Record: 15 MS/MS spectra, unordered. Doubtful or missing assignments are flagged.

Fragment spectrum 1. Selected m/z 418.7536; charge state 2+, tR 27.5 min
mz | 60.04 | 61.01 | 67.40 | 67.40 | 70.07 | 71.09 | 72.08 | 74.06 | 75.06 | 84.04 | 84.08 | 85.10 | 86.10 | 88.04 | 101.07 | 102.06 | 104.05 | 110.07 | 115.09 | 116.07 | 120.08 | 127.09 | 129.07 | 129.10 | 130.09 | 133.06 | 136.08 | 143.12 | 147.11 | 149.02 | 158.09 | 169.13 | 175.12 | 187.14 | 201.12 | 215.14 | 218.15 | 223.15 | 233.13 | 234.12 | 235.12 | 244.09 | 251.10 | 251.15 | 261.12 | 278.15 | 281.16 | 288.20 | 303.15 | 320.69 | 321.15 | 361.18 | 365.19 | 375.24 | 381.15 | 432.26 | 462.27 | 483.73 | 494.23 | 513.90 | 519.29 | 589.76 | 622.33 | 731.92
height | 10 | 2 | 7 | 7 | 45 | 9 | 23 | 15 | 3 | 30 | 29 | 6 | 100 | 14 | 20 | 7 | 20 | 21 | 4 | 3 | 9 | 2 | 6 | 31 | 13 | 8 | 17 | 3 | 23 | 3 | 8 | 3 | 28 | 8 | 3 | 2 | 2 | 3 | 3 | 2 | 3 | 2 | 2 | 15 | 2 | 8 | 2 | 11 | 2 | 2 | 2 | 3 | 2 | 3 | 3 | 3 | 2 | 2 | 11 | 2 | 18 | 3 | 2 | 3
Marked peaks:
* 86.10 = immonium L/I
* 84.08 = immonium K-NH3
* 175.12 = y1
* 72.08 = immonium V
* 288.20 = y2
* 60.04 = immonium S
* 120.08 = immonium F
* 158.09 = y1-NH3
* 375.24 = b3
* 462.27 = b4
Top candidate: KFVSSIR, probability 35%; or KFVSSLR, probability 35%; or KSVFSIR, probability 20%

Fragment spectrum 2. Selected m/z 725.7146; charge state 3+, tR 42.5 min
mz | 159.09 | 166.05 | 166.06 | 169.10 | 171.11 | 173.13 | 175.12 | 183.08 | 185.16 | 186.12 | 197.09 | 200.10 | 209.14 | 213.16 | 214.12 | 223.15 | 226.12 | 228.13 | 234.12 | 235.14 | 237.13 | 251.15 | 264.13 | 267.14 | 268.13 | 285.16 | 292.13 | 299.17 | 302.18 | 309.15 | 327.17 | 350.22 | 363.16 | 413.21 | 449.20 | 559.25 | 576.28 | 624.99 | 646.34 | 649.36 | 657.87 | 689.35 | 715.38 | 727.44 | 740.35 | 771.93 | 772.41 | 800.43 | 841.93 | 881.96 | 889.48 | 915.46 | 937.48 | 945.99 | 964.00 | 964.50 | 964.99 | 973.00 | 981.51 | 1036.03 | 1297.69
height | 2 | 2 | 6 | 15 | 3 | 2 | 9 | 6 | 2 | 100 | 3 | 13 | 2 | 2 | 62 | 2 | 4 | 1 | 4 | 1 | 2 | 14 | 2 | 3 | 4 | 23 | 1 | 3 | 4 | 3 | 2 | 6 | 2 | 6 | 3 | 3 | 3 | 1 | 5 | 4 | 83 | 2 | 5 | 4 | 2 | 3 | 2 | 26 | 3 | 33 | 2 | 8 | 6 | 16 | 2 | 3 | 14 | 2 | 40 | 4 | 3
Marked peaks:
* 186.12 = a2
* 657.87 = y11(2+)
* 214.12 = b2
* 981.51 = y17(2+)
* 881.96 = y15(2+)
* 800.43 = y14(2+)
* 285.16 = b3
* 945.99 = y16(2+)
* 169.10 = int(PA)
* 200.10 = int(AQ)
* 175.12 = y1
* 413.21 = b4
* 937.48 = y16-NH3(2+)
* 715.38 = y12(2+)
* 268.13 = b3-NH3
* 649.36 = y11-NH3(2+)
* 1297.69 = y11-NH3
* 197.09 = b2-NH3
* 771.93 = y13(2+)
* 267.14 = b3-H2O
* 576.28 = b5
* 449.20 = int(YGLD)
* 171.11 = int(VA)
* 559.25 = b5-NH3
* 299.17 = int(VAQ)
* 889.48 = y7
* 264.13 = int(QY-CO)
* 363.16 = int(AQY)
* 973.00 = y17-NH3(2+)
* 228.13 = int(NL)
* 292.13 = int(QY)
Top candidate: NVAQYGLDPATRYPNLNLR, probability 99%
Protein: [F-actin]-monooxygenase MICAL1 (MICAL1, Q8TDZ2)
Location: 454-472

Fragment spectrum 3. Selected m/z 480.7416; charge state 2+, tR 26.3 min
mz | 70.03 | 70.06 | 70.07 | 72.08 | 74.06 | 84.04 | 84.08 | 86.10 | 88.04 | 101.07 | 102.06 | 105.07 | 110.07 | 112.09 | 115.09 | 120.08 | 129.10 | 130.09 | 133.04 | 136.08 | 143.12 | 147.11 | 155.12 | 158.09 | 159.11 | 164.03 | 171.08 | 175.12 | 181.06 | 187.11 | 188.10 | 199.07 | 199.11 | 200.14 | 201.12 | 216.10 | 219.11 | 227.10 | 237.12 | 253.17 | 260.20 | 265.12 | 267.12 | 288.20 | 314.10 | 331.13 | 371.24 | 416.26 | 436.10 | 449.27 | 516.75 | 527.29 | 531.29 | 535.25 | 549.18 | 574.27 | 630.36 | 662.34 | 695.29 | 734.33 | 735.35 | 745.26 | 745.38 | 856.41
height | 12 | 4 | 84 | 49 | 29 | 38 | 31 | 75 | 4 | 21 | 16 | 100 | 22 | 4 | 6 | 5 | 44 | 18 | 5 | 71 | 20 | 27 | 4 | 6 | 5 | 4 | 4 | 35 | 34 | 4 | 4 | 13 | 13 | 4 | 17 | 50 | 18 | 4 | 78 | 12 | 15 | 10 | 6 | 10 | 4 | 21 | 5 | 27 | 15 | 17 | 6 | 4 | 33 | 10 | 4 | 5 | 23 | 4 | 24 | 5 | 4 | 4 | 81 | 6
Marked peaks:
* 745.38 = y6
* 86.10 = immonium L/I
* 216.10 = b2
* 72.08 = immonium V
* 84.04 = immonium Q-NH3
* 175.12 = y1
* 531.29 = y4
* 416.26 = y3
* 630.36 = y5
* 331.13 = b3
* 101.07 = immonium Q
* 199.07 = b2-NH3
* 288.20 = y2
* 856.41 = y7-NH3
* 158.09 = y1-NH3
* 112.09 = immonium R-NH3
* 188.10 = a2
* 314.10 = b3-NH3
* 88.04 = immonium D
Top candidate: SQDVDQLR, probability 99%
Protein: Sister chromatid cohesion protein PDS5 homolog A (PDS5A, Q29RF7)
Location: 1018-1025

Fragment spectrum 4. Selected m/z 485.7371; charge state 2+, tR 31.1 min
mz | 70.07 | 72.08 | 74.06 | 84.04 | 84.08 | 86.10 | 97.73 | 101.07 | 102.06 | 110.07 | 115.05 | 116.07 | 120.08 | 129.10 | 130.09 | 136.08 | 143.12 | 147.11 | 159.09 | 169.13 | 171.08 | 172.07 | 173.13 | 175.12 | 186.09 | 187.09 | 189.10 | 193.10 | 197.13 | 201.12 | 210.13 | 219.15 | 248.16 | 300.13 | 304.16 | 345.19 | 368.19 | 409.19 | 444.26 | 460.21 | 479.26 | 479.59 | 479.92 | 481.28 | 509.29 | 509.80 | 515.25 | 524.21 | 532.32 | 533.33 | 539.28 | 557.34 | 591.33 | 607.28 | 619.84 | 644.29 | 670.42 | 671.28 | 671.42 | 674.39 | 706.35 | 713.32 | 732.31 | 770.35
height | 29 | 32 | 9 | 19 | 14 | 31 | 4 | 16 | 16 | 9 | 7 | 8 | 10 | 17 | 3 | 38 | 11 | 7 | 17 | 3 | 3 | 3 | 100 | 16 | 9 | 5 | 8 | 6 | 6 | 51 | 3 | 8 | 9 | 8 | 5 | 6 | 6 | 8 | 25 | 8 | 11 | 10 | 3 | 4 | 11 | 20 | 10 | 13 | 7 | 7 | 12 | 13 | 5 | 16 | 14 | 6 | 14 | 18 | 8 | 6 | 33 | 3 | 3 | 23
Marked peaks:
* 173.13 = a2
* 201.12 = b2
* 706.35 = y6-CH4SO
* 72.08 = immonium V
* 770.35 = y6
* 671.28 = y5
* 607.28 = y5-CH4SO
* 175.12 = y1
* 524.21 = y4
* 120.08 = immonium F
* 74.06 = a1
* 460.21 = y4-CH4SO
* 409.19 = y3
* 345.19 = y3-CH4SO
Top candidate: TVVFDSM[Oxidation]R, probability 99%
Protein: Superkiller complex protein 2 (SKIC2, Q15477)
Location: 675-682

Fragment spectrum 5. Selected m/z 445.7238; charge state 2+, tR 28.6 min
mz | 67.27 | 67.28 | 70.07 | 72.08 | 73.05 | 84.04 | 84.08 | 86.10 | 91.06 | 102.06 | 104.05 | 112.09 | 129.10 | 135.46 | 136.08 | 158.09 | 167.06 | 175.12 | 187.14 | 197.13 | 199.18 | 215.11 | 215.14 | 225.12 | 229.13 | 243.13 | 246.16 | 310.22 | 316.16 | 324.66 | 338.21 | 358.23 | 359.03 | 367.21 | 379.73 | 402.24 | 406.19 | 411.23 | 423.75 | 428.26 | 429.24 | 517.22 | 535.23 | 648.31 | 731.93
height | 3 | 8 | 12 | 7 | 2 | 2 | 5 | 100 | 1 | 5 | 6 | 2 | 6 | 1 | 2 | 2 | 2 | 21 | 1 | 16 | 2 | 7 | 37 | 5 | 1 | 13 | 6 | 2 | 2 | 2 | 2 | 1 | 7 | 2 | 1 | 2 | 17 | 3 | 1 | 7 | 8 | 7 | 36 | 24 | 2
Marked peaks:
* 86.10 = immonium L/I
* 215.14 = a2
* 535.23 = y4
* 648.31 = y5
* 175.12 = y1
* 406.19 = y3
* 243.13 = b2
* 517.22 = y4-H2O
* 246.16 = y2
* 225.12 = b2-H2O
* 102.06 = a1
* 84.04 = immonium E-H2O
* 324.66 = y5(2+)
* 112.09 = immonium R-NH3
* 158.09 = y1-NH3
* 338.21 = b3-H2O
* 229.13 = y2-NH3
Top candidate: ELIEC[Carbamidomethyl]AR, probability 99%

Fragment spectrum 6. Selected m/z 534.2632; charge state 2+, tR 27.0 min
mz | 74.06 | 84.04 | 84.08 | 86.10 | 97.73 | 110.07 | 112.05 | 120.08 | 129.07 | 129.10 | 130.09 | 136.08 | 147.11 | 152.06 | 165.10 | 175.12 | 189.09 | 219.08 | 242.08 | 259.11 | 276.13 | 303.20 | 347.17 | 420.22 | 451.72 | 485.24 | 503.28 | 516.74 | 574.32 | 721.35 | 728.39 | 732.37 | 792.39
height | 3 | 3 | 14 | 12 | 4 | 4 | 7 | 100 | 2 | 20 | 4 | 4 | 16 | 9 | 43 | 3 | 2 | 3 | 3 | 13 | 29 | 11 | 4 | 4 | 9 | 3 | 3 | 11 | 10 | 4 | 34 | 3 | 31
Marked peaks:
* 792.39 = y6
* 276.13 = b2
* 84.08 = immonium K-NH3
* 259.11 = b2-NH3
* 86.10 = immonium L/I
* 721.35 = y5
* 347.17 = b3
* 175.12 = y1
Top candidate: KM[Oxidation]AC[Carbamidomethyl]LLC[Carbamidomethyl]R, probability 90%
Protein: RNA-binding protein 5 (RBM5, P52756)
Location: 646-653

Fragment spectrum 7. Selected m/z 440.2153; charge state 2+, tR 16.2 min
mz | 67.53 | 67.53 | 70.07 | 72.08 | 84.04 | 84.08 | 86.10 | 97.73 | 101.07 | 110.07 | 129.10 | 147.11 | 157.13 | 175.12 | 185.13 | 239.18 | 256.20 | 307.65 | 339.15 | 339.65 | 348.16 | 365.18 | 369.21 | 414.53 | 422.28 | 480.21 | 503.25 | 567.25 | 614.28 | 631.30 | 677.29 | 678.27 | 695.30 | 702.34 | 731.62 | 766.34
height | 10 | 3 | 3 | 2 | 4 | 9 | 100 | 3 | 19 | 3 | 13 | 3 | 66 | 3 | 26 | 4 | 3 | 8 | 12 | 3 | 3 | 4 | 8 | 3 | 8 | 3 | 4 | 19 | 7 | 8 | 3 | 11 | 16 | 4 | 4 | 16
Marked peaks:
* 86.10 = immonium L/I
* 157.13 = a2
* 185.13 = b2
* 567.25 = y5
* 101.07 = immonium Q
* 766.34 = y7
* 695.30 = y6
* 129.10 = y1-H2O
* 339.15 = y6-H2O(2+)
* 678.27 = y6-NH3
* 84.08 = immonium K-NH3
* 631.30 = y6-CH4SO
* 702.34 = y7-CH4SO
* 84.04 = immonium Q-NH3
* 503.25 = y5-CH4SO
* 365.18 = y3
* 339.65 = y6-NH3(2+)
* 480.21 = y4
* 147.11 = y1
* 677.29 = y6-H2O
* 348.16 = y6(2+)
Top candidate: LAQSDM[Oxidation]AK, probability 99%
Protein: Nuclear pore complex protein Nup98-Nup96 (NUP98, P52948)
Location: 1742-1749

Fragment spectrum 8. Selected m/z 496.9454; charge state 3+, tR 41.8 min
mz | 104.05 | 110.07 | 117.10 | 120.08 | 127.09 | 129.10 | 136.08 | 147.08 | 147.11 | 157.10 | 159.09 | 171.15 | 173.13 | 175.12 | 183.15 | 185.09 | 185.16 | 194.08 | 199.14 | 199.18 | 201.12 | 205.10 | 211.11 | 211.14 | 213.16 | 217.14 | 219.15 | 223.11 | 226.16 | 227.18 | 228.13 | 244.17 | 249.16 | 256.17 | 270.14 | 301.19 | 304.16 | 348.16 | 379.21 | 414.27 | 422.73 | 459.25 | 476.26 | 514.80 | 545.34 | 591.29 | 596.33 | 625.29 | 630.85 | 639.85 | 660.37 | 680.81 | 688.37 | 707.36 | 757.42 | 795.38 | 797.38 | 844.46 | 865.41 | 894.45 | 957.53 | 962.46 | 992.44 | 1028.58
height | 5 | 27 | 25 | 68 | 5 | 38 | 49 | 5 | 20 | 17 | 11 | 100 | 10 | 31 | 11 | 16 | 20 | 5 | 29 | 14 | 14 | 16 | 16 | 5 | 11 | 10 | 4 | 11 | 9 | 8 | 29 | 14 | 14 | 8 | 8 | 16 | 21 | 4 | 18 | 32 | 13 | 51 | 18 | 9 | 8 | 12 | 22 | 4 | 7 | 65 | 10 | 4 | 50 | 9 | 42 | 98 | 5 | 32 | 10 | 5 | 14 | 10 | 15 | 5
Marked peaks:
* 120.08 = immonium F
* 639.85 = y11(2+)
* 459.25 = y12(3+)
* 688.37 = y12(2+)
* 136.08 = immonium Y
* 129.10 = y1-H2O
* 414.27 = y4
* 596.33 = y10(2+)
* 147.11 = y1
* 301.19 = y3
* 244.17 = y2
* 183.15 = a2
* 226.16 = y2-H2O
* 514.80 = y9(2+)
* 1028.58 = y9
* 211.14 = b2
* 348.16 = int(PSY)
Top candidate: LPSYFVRPDLGPK, probability 99%
Protein: Lysine-specific demethylase 3B (KDM3B, Q7LBC6)
Location: 1527-1539

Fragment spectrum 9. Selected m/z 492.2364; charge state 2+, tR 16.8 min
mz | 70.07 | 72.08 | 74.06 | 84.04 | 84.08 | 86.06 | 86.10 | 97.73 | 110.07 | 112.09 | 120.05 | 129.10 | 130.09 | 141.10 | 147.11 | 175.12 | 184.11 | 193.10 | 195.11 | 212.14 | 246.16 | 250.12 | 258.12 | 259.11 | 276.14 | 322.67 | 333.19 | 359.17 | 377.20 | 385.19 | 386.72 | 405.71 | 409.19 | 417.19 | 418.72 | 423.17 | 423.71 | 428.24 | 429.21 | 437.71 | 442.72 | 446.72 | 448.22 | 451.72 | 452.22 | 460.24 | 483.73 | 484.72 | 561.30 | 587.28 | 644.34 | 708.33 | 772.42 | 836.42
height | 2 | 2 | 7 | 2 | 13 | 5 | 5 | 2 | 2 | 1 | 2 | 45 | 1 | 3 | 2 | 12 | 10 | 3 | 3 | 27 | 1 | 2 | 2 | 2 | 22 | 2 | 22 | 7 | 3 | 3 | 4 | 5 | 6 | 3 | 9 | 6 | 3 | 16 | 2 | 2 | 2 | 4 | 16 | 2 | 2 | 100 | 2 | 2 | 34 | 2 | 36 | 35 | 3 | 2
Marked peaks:
* 460.24 = precursor-CH4SO(2+)
* 644.34 = y6-CH4SO
* 708.33 = y6
* 561.30 = y5
* 212.14 = b2-CH4SO
* 333.19 = y3
* 276.14 = b2
* 448.22 = y4
* 84.08 = immonium K-NH3
* 175.12 = y1
* 418.72 = y7(2+)
* 359.17 = b3-CH4SO
* 86.10 = immonium L/I
* 386.72 = y7-CH4SO(2+)
* 836.42 = y7
* 259.11 = b2-NH3
* 120.05 = a1
* 258.12 = b2-H2O
* 246.16 = y2
* 112.09 = immonium R-NH3
Top candidate: M[Oxidation]KM[Oxidation]IDSAR, probability 99%
Protein: DNA-dependent protein kinase catalytic subunit (PRKDC, P78527)
Location: 3240-3247

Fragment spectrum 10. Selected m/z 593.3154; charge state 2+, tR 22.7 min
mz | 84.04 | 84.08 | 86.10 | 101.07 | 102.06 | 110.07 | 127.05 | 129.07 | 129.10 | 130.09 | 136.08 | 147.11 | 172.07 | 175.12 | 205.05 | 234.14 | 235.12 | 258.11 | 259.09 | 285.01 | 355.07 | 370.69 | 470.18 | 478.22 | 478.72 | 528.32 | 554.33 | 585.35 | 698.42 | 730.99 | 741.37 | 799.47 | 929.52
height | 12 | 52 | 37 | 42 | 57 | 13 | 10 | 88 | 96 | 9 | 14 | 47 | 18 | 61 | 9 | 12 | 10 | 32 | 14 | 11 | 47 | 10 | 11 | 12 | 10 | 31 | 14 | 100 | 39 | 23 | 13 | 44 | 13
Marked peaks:
* 585.35 = y5
* 129.07 = b2
* 175.12 = y1
* 102.06 = immonium E
* 84.08 = immonium K-NH3
* 799.47 = y7
* 101.07 = a2
* 698.42 = y6
* 86.10 = immonium L/I
* 258.11 = b3
* 528.32 = y4
* 259.09 = int(EE)
* 84.04 = immonium E-H2O
* 470.18 = b5-H2O
Top candidate: GAEETLGPQKR, probability 99%
Protein: Pyrin and HIN domain-containing protein 1 (PYHIN1, Q6K0P9)
Location: 129-139

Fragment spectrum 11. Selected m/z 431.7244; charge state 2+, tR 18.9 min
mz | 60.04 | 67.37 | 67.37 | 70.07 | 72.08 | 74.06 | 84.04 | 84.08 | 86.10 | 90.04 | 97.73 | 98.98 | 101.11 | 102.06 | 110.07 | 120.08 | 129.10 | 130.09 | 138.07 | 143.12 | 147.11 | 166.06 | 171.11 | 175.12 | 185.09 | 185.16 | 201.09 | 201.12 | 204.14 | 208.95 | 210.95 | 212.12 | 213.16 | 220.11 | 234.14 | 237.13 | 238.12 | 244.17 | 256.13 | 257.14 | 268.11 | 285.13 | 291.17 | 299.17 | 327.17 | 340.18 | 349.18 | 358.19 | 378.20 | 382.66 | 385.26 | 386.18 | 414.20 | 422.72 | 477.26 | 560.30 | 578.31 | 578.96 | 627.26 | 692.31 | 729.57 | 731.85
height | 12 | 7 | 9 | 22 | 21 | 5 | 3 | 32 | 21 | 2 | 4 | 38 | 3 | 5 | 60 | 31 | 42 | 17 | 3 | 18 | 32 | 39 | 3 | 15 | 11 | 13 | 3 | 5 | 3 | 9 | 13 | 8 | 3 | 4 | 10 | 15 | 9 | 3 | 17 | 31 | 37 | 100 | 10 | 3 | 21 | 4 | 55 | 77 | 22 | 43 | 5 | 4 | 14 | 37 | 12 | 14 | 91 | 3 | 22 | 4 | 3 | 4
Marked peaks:
* 285.13 = b2
* 578.31 = y6
* 358.19 = y7(2+)
* 110.07 = immonium H
* 349.18 = y7-H2O(2+)
* 129.10 = y1-H2O
* 422.72 = precursor-H2O(2+)
* 84.08 = immonium K-NH3
* 147.11 = y1
* 120.08 = immonium F
* 257.14 = a2
* 378.20 = y4
* 72.08 = immonium V
* 130.09 = y1-NH3
* 560.30 = y6-H2O
* 60.04 = immonium S
* 477.26 = y5
* 291.17 = y3
* 234.14 = y2
* 74.06 = immonium T
* 201.12 = int(TV)
* 386.18 = b3
* 101.11 = immonium K
Top candidate: FHTVSGSK, probability 99%
Protein: Heterogeneous nuclear ribonucleoprotein A/B (HNRNPAB, Q99729)
Location: 216-223

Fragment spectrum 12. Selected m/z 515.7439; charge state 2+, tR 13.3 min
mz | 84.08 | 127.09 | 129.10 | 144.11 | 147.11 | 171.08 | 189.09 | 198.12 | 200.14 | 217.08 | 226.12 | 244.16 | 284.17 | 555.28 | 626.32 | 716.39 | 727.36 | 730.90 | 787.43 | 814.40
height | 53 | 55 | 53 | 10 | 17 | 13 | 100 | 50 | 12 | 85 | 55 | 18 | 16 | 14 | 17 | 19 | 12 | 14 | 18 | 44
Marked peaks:
* 189.09 = a2
* 217.08 = b2
* 84.08 = immonium K-NH3
* 129.10 = y1-H2O
* 814.40 = y8
* 626.32 = y6
* 147.11 = y1
* 284.17 = y2
* 555.28 = y5
* 727.36 = y7
Top candidate: SESTAAAEHK, probability 99%
Protein: Phosphoenolpyruvate carboxykinase [GTP], mitochondrial (PCK2, Q16822)
Location: 480-489

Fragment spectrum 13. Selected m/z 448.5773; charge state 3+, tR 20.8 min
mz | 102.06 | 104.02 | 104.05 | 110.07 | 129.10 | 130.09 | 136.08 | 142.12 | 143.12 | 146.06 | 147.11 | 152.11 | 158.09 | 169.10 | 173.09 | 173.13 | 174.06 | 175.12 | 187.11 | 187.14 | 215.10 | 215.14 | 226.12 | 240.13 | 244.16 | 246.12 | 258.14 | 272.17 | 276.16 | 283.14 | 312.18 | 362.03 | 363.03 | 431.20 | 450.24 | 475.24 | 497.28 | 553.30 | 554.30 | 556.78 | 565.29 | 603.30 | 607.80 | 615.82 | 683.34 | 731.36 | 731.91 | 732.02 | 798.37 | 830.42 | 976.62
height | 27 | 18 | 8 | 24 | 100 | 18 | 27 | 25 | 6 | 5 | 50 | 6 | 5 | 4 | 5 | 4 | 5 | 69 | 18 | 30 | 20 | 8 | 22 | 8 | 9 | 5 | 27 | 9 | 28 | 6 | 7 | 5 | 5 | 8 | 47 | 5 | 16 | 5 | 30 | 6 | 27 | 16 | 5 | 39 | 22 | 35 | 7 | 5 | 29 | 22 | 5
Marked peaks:
* 175.12 = y1
* 615.82 = y10(2+)
* 731.36 = y5
* 187.14 = a2
* 565.29 = y9(2+)
* 136.08 = immonium Y
* 110.07 = immonium H
* 830.42 = y6
* 603.30 = y4
* 244.16 = a3
* 215.14 = b2
* 312.18 = y2
* 556.78 = y9-NH3(2+)
* 158.09 = y1-NH3
* 475.24 = y3
Top candidate: LTGNKVQQYHR, probability 99%
Protein: Stalled ribosome sensor GCN1 (GCN1, Q92616)
Location: 557-567

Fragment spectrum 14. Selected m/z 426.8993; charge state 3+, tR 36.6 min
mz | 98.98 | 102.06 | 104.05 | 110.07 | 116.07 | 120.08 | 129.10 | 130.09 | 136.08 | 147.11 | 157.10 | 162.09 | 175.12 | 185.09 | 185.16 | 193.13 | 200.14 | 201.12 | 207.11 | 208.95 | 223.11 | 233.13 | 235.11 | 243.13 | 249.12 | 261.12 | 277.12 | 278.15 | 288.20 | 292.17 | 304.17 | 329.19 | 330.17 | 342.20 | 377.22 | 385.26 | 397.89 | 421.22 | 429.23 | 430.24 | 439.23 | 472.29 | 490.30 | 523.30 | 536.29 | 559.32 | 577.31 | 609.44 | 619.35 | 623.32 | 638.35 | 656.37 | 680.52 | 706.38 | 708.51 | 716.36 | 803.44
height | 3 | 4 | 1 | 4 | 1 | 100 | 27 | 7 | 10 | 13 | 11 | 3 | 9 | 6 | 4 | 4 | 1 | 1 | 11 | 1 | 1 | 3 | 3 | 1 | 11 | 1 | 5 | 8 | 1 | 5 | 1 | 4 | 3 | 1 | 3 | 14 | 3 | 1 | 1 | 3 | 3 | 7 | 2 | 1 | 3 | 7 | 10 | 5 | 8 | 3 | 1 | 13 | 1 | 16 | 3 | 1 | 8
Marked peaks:
* 120.08 = immonium F
* 385.26 = y3
* 656.37 = y6
* 157.10 = a2
* 136.08 = immonium Y
* 175.12 = y1
* 803.44 = y7
* 559.32 = y5
* 472.29 = y4
* 185.09 = b2
* 292.17 = int(YK)
* 193.13 = y3(2+)
* 397.89 = y10(3+)
* 233.13 = int(PY-CO)
* 439.23 = int(YKF)
* 623.32 = b5
* 536.29 = int(PYKF)
* 288.20 = y2
* 421.22 = precursor-NH3(3+)
* 261.12 = int(PY)
Top candidate: SPYKFPSSPLR, probability 99%
Protein: Retinoblastoma-associated protein (RB1, P06400)
Location: 788-798

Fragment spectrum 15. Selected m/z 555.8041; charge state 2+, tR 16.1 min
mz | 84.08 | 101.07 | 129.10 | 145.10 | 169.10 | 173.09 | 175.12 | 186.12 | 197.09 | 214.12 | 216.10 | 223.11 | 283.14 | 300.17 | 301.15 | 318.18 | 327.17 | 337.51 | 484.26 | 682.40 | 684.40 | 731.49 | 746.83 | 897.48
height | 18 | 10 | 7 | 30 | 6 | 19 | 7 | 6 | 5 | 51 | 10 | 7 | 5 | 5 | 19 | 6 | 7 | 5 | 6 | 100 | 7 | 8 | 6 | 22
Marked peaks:
* 682.40 = y6
* 214.12 = b2
* 897.48 = y8
* 301.15 = b3
* 84.08 = immonium K-NH3
* 216.10 = int(SQ)
* 101.07 = immonium Q
* 175.12 = y1
* 186.12 = a2
* 283.14 = b3-H2O
* 197.09 = b2-NH3
Top candidate: VNSQPGPQKR, probability 90%
Protein: Ubiquitin-associated and SH3 domain-containing protein B (UBASH3B, Q8TF42)
Location: 375-384

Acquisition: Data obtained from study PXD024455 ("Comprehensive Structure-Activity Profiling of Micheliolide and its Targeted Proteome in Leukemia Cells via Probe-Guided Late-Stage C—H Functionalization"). The sample derives from Homo sapiens. The sample: strain: M9-ENL1; material: cell lysate; extract: neutravidin pull-down with biotinylated micheliolide probe. Peptides were generated by digestion with trypsin. The peptide ions were fragmented by HCD; the mass spectrometer was Q Exactive Plus.